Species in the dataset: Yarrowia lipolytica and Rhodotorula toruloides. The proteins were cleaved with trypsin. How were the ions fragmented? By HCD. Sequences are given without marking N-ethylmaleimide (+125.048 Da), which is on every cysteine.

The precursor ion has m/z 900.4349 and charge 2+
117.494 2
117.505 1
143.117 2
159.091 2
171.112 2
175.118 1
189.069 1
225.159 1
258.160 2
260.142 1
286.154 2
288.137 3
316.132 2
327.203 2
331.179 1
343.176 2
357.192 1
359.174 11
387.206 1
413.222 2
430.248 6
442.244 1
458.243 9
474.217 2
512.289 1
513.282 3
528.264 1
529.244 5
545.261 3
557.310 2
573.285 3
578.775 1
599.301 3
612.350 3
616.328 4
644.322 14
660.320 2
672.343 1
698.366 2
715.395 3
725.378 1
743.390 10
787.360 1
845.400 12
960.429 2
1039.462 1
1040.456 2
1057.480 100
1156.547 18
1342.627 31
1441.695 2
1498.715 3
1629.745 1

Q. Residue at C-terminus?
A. Arginine, symbol R.

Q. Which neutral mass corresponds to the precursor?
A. Using (m/z − 1.00728) × 2, the mass is 1798.855 Da.

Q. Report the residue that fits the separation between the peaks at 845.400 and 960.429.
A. Spacing 115.029 -> aspartate (D), residue mass 115.027.

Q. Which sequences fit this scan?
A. AVMGVWVPDGQGGGQWR
P(correct): 0.99
Close rivals: none

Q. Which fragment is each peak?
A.
143.117 a2
159.091 imm. W
171.112 b2
175.118 y1
189.069 int(MG)
258.160 int(VW-CO)
286.154 int(VW)
288.137 int(VMG)
331.179 a4
343.176 int(GVW)
359.174 b4
387.206 int(VMGV)
430.248 a5
442.244 int(GVWV)
458.243 b5
474.217 int(MGVW)
528.264 y4-H2O
529.244 y10++
578.775 y11++
616.328 a6
644.322 b6
660.320 y6
715.395 a7
725.378 b7-H2O
743.390 b7
845.400 y8
960.429 y9
1039.462 y10-H2O
1040.456 y10-NH3
1057.480 y10
1156.547 y11
1342.627 y12
1441.695 y13
1498.715 y14
1629.745 y15

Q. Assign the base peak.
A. m/z: 1057.480 | Ion: y10 | Description: the last 10 residues (PDGQGGGQWR), charge 1+